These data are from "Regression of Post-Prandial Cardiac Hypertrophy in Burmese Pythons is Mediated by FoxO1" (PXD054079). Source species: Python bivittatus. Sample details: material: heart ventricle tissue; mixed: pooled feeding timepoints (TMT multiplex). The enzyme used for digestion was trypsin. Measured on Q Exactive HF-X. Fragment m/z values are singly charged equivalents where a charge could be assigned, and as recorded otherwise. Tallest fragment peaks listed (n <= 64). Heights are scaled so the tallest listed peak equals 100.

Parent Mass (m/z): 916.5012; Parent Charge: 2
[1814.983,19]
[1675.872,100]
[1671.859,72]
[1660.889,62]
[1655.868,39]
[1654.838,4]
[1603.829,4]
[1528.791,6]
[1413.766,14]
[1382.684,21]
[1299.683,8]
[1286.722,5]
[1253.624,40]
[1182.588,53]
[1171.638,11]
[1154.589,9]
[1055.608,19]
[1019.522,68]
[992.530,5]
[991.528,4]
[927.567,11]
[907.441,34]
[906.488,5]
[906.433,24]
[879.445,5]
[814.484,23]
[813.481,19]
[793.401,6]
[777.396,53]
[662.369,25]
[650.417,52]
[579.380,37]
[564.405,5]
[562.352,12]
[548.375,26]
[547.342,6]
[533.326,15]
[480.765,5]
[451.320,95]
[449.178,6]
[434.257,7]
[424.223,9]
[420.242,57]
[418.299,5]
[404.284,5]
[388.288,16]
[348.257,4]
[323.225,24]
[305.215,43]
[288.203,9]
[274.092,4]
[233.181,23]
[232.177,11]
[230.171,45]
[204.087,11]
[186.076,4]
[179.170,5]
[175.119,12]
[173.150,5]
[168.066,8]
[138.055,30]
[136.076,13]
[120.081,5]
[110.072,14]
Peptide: [TMTpro]-DLEDELYAQK[TMTpro]
Posterior probability: 99%
Lower-ranked matches: nothing close
Modifications: a TMTpro tag on the N-terminus and a TMTpro tag on K10 | Chemical formula: C69[13C]14H132N14[15N]4O27 | Share of listed intensity explained: 46% | Backbone bonds with an ion: 9 of 9 | From protein: Tropomyosin alpha-1 chain isoform X1 (LOC103049418, A0A9F2R1H3) | Residues: 255-264 | Neutral mass: 1830.988 Da | Residues the ladder does not order: none
Peaks accounted for: 451.320 [y(1)+], 1019.522 [b(6)+], 420.242 [b(1)+], 777.396 [b(4)+], 1182.588 [b(7)+], 650.417 [y(3)+], 305.215 [intact tag], 1253.624 [b(8)+], 579.380 [y(2)+], 662.369 [b(3)+], 906.433 [b(5)+], 1055.608 [y(6)+], 813.481 [y(4)+], 533.326 [b(2)+], 136.076 [immonium Y], 562.352 [y(2)-NH3+], 1154.589 [a(7)+], 1299.683 [y(8)+], 991.528 [a(6)+]